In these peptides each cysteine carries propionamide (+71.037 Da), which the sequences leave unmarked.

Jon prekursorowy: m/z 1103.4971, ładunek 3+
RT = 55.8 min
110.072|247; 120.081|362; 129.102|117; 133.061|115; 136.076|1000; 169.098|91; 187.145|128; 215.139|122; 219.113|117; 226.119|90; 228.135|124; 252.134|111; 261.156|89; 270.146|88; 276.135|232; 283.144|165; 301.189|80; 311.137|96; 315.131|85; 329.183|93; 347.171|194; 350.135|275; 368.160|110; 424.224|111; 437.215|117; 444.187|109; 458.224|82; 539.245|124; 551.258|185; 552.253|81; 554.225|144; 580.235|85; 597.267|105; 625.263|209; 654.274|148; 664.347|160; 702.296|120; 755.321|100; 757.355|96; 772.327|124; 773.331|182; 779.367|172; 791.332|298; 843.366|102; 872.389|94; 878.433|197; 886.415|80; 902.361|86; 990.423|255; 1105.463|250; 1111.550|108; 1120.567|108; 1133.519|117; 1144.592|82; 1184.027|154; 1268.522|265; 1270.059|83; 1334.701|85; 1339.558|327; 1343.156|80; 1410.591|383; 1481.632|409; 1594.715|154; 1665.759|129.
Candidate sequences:
1. ADYFGAFAVTGGLEEDALAAAYDAQHDDYNK (prob. 99%)
Modified residues: none
Mass error: +3.4 ppm
Explained intensity: 67%
Cleavages seen: 19 of 30
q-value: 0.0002
Order not shown by the fragments: A1-Y3, F4-G5, T10-D16, A24-Q25, N30-K31
Peaks accounted for:
| m/z | ion |
|---|---|
| 110.072 | immonium H |
| 120.081 | immonium F |
| 129.102 | y1-H2O |
| 136.076 | immonium Y |
| 219.113 | internal AF |
| 228.135 | internal GGL |
| 261.156 | y2 |
| 276.135 | internal FGA |
| 315.131 | internal DAQ |
| 329.183 | internal AVTG |
| 347.171 | internal GAFA |
| 350.135 | b3 |
| 368.160 | internal YFG |
| 424.224 | y3 |
| 539.245 | y4 |
| 554.225 | b5 |
| 597.267 | a6 |
| 625.263 | b6 |
| 654.274 | y5 |
| 772.327 | b7 |
| 773.331 | y6-H2O |
| 791.332 | y6 |
| 843.366 | b8 |
| 902.361 | y7-NH3 |
| 990.423 | y8 |
| 1105.463 | y9 |
| 1184.027 | y22++ |
| 1268.522 | y10 |
| 1339.558 | y11 |
| 1410.591 | y12 |
| 1481.632 | y13 |
| 1594.715 | y14 |
| 1665.759 | y15 |

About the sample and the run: Peptides were produced with trypsin as the protease. Measurements were performed with Q Exactive as the instrument.